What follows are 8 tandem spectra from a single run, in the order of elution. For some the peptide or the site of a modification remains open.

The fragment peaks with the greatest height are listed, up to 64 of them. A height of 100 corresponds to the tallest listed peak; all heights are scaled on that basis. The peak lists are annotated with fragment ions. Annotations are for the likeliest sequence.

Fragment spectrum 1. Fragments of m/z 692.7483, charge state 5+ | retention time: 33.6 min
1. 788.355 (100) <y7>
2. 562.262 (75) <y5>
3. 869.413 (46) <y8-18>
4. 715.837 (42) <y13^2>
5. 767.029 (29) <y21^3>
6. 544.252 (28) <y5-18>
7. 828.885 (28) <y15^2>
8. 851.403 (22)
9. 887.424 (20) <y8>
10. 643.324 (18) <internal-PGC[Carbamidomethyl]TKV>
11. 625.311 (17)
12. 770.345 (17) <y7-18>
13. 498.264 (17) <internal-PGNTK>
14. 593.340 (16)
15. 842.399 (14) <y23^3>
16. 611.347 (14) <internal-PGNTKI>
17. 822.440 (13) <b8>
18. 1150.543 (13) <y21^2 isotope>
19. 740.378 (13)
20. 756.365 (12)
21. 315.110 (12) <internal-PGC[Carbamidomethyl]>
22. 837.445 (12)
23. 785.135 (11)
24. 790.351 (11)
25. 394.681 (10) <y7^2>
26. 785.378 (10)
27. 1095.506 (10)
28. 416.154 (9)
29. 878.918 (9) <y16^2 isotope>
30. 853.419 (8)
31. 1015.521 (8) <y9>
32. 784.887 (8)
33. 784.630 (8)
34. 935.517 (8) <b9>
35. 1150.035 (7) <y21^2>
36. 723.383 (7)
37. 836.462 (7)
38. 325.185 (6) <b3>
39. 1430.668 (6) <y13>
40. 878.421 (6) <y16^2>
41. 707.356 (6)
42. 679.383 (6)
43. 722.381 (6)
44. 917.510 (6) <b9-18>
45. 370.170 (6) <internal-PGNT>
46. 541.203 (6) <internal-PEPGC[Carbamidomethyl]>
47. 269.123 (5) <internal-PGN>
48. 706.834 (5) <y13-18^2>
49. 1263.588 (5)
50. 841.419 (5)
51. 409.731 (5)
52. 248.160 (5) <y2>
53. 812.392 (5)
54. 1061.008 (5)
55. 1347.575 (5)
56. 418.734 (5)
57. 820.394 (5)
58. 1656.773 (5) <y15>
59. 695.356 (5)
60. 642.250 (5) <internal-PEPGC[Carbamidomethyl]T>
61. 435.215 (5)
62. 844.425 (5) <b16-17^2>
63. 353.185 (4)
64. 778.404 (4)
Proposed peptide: VPQPGNTKIPEPGC[Carbamidomethyl]TKVPEPGC[Carbamidomethyl]TKVPEPGC[Carbamidomethyl]TK
Certainty: fairly high, 90%
Mods: carbamidomethylation on C14, carbamidomethylation on C22 and carbamidomethylation on C30
Measured neutral mass: 3458.705 Da

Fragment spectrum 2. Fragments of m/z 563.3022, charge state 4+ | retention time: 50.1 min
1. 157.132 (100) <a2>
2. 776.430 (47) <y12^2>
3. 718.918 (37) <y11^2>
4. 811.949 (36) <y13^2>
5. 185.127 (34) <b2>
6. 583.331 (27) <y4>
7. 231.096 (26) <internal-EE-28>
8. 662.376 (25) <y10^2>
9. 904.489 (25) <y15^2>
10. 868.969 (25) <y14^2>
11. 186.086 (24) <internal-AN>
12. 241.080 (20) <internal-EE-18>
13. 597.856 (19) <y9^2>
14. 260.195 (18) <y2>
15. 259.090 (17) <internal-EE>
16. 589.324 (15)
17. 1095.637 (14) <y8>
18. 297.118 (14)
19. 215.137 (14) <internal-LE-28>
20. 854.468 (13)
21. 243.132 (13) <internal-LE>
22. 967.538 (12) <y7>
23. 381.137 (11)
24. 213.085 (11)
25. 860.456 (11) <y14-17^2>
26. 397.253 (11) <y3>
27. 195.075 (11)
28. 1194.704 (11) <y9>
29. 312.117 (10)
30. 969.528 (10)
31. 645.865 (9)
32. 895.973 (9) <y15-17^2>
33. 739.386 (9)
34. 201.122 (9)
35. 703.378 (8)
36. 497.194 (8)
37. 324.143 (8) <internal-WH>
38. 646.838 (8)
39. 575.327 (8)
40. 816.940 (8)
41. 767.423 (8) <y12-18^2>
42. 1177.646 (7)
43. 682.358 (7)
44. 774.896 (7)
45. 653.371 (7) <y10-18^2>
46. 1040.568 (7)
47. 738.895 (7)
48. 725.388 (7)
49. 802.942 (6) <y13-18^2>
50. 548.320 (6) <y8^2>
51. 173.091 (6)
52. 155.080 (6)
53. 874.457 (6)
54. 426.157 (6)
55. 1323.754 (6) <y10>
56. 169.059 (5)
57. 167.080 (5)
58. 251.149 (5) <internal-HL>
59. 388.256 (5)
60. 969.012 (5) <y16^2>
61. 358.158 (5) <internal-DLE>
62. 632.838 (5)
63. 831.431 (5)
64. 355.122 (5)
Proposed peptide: ALEEANADLEVKIRDWHLK
Certainty: high, 99%
Mods: none
Measured neutral mass: 2249.180 Da

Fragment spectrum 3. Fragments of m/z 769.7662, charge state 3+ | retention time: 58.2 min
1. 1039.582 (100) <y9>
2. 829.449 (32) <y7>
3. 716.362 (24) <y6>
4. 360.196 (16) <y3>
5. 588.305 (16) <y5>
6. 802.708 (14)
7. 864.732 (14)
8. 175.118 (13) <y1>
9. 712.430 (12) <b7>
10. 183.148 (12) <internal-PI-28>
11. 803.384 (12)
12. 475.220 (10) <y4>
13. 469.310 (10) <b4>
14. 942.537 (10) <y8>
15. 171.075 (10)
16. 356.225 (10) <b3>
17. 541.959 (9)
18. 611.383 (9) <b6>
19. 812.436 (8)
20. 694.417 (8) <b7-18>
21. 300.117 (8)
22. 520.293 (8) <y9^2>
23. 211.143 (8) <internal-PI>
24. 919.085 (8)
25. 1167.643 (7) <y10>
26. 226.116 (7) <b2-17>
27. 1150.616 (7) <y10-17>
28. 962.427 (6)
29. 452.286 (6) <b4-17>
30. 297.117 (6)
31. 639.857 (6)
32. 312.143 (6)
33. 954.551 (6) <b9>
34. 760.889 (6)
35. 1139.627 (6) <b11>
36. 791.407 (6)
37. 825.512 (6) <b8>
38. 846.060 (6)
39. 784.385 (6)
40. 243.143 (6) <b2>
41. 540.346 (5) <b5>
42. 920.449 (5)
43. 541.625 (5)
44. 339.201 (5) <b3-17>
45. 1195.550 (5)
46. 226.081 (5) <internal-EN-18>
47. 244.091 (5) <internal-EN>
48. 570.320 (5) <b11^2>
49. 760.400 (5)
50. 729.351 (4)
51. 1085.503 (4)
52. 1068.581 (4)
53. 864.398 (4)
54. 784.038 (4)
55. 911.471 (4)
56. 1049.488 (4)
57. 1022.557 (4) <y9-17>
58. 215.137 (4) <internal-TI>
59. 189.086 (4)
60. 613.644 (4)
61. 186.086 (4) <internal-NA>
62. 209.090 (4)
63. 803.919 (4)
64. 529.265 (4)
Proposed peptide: NKIIAATIENAQPILQIDNAR isolated at M+1
Certainty: fairly high, 90%
Mods: none
Measured neutral mass: 2306.277 Da (M+1 peak)

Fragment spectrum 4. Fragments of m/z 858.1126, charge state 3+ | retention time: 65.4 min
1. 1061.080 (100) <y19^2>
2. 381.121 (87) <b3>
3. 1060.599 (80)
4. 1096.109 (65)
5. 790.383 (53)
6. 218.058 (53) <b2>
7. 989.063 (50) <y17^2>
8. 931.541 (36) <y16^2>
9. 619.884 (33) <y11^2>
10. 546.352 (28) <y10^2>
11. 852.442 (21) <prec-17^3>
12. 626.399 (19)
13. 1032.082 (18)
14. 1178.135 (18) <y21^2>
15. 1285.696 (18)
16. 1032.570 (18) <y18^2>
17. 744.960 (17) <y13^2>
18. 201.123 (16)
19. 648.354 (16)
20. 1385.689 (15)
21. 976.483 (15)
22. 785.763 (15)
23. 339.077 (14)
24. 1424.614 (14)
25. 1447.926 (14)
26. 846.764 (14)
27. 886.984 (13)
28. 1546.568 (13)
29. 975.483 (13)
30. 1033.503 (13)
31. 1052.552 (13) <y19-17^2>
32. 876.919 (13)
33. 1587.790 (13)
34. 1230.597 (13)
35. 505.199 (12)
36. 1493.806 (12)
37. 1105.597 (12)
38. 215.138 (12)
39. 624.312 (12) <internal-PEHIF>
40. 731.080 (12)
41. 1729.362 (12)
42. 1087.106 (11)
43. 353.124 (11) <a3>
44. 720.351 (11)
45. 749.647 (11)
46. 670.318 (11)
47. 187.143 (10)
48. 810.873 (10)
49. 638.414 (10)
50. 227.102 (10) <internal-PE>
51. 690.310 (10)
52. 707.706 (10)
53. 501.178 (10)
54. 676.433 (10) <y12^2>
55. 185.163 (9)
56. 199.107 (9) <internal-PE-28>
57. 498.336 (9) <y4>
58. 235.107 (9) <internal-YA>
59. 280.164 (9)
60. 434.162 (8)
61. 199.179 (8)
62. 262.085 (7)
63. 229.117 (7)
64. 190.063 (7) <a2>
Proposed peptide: C[Carbamidomethyl]GYAGSN[Deamidated]FPEHIFPALVGRPIIR
Certainty: medium, 65%
Other possibilities: C[Carbamidomethyl]GYAGSNFPEHIFPALVGRPIIR isolated at M+1 [very low, 30%]
The extra dalton could be deamidation or an isotope peak.
Measured neutral mass: 2571.316 Da

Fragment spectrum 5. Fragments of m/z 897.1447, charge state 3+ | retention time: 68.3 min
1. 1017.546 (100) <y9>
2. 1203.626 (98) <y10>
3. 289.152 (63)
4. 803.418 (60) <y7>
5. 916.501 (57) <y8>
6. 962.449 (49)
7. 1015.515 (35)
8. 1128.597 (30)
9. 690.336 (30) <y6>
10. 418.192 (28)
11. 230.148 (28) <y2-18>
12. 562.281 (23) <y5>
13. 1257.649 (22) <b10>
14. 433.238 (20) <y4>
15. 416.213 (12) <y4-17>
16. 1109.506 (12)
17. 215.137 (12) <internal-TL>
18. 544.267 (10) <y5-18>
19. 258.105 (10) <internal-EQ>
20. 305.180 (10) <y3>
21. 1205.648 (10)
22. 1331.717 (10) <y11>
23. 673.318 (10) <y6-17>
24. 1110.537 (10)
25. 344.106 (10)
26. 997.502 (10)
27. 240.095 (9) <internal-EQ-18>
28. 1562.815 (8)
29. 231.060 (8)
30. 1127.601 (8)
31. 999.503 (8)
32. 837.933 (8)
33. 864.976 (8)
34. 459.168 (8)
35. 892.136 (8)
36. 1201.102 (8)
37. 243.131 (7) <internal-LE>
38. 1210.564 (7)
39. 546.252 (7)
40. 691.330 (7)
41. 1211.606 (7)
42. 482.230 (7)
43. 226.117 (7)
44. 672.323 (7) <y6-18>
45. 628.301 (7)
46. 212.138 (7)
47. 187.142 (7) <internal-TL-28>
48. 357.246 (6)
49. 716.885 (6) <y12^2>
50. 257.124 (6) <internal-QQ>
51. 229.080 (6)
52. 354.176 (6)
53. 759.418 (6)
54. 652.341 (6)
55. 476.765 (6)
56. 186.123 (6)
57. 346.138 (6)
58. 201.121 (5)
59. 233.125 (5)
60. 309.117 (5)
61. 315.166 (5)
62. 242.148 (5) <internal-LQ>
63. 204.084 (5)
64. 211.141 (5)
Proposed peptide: [Acetyl]-FLEQQNKVLDTKWTLLQEQGTK
Certainty: fairly high, 90%
Mods: acetylation on the N-terminus
Measured neutral mass: 2688.412 Da

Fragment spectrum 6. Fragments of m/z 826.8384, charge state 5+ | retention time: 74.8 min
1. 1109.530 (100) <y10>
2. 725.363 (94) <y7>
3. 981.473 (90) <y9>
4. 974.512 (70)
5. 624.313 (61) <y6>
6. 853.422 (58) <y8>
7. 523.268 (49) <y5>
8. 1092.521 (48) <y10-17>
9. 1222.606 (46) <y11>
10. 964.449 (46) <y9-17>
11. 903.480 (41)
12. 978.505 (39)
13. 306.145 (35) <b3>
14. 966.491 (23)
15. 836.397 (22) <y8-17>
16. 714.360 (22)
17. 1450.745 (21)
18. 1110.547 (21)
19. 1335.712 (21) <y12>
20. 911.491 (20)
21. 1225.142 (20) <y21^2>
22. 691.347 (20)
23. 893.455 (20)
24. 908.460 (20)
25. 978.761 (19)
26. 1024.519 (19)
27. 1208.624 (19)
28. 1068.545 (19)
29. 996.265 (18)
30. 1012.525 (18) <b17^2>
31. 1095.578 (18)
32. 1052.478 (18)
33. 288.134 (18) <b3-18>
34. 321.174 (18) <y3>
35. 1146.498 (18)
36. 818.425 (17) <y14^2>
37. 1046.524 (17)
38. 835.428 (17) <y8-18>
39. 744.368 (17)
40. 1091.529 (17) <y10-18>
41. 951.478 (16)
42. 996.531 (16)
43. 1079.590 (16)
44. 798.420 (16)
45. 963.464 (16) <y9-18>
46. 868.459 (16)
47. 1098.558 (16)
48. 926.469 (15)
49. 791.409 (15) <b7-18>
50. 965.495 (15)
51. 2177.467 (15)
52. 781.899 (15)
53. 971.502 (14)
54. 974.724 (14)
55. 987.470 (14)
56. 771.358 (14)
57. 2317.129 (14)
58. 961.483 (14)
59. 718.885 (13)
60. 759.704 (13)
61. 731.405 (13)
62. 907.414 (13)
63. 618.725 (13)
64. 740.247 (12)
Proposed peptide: FASFIDKVQFLEQQN[Deamidated]KVLETKWNLLQQQTTTTSSK
Certainty: low, 40%
Other possibilities: FASFIDKVQFLEQQNKVLETKWNLLQQQTTTTSSK isolated at M+1 [very low, 25%]; FASFIDKVQFLEQQNKVLETKWN[Deamidated]LLQQQTTTTSSK [very low, 10%]
Measured neutral mass: 4129.156 Da

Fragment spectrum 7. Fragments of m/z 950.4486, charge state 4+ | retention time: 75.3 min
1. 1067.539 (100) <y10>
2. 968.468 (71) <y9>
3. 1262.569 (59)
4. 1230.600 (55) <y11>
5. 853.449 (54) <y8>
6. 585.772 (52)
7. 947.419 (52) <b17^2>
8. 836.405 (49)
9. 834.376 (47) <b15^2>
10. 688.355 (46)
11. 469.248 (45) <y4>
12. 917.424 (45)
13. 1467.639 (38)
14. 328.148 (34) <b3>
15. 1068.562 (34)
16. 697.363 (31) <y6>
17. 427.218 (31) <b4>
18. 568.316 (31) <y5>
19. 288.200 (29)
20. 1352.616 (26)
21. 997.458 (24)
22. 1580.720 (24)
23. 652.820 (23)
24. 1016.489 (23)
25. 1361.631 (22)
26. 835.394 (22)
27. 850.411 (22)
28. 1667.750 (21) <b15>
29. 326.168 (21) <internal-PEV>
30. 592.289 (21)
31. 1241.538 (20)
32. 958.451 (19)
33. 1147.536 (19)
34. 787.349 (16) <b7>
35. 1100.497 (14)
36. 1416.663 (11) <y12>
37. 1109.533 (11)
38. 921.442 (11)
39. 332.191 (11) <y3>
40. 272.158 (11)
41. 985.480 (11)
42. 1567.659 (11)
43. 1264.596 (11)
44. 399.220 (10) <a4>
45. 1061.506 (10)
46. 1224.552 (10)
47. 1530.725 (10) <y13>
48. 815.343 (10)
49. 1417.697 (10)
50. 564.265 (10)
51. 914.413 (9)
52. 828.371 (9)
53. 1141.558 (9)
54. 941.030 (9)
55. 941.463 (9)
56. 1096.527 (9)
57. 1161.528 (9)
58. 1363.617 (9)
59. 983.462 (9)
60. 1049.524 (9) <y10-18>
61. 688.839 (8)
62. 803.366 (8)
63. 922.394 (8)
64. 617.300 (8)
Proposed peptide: TPEVTC[Carbamidomethyl]VVVDVSHEDPEVQFNWYVDGVEVHNAK isolated at M+1
Certainty: fairly high, 85%
Mods: carbamidomethylation on C6
Measured neutral mass: 3797.765 Da (M+1 peak)

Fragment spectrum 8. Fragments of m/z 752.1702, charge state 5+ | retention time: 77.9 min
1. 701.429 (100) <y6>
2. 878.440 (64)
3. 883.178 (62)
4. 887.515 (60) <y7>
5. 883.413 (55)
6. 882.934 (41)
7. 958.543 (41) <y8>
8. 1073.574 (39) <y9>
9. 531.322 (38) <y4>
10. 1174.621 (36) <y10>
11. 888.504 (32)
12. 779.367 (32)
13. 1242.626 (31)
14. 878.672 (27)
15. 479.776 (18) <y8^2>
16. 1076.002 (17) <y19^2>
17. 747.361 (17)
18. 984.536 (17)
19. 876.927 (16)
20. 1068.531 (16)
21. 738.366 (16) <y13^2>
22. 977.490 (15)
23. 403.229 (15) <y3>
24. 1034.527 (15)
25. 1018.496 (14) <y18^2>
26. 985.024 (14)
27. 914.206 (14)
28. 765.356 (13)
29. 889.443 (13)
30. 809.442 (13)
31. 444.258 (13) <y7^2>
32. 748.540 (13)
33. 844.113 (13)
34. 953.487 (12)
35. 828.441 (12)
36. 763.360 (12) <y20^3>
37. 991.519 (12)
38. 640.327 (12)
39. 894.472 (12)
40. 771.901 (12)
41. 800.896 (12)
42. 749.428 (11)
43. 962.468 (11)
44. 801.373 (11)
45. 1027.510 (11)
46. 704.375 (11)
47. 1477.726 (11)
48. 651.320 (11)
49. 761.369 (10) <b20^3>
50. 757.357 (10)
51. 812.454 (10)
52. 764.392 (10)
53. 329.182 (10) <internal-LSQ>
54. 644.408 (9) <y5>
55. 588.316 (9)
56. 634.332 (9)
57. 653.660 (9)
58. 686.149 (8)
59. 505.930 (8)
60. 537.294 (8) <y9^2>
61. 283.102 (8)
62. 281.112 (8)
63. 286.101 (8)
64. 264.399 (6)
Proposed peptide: NLSQILSDREEIAHN[Deamidated]MQSTLDDATDAWGIKVER
Certainty: medium, 65%
Other possibilities: N[Deamidated]LSQILSDREEIAHNMQSTLDDATDAWGIKVER [very low, 10%]; NLSQILSDREEIAHNMQSTLDDATDAWGIKVER isolated at M+1 [very low, 5%]; NLSQILSDREEIAHNMQ[Deamidated]STLDDATDAWGIKVER [very low, 5%]
Measured neutral mass: 3755.815 Da

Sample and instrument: The biological material was derived from Homo sapiens. Experimental condition: material: urine; method: MStern blot, Q Exactive, 75 min gradient, DDA. The digestion used trypsin. Fragmentation used: HCD.